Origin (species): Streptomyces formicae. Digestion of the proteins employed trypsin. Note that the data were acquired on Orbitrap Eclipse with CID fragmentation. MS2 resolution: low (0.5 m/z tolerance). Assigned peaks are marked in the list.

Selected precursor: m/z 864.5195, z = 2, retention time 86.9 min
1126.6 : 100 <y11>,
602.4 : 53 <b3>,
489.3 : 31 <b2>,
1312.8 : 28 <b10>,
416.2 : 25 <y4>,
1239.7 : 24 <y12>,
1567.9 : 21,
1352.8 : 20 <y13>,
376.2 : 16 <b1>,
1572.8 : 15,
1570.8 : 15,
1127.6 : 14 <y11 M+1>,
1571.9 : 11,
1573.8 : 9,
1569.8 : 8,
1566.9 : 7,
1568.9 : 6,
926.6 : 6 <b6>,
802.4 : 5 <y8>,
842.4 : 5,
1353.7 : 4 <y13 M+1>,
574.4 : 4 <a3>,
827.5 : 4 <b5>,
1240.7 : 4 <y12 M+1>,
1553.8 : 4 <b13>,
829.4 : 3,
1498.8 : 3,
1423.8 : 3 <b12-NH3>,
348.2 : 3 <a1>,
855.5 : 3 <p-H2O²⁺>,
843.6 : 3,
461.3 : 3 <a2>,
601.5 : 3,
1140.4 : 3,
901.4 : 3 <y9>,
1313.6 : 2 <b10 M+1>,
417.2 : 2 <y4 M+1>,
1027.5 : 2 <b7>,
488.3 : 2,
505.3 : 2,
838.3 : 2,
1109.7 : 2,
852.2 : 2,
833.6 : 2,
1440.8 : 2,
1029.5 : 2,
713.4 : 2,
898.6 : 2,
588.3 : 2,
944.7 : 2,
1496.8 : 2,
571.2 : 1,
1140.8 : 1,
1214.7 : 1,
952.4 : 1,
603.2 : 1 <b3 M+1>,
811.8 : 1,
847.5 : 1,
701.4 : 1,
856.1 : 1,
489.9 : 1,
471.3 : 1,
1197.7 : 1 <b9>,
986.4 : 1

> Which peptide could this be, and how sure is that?
(+304.21)-ALLPQVTLGDGALR 99%

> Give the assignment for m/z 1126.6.
The ion at m/z 1126.6 is y11, corresponding to the last 11 residues (PQVTLGDGALR), charge 1+.

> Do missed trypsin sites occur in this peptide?
No site was missed.

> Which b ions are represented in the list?
b1, b2, b3, b5, b6, b7, b9, b10 and b13.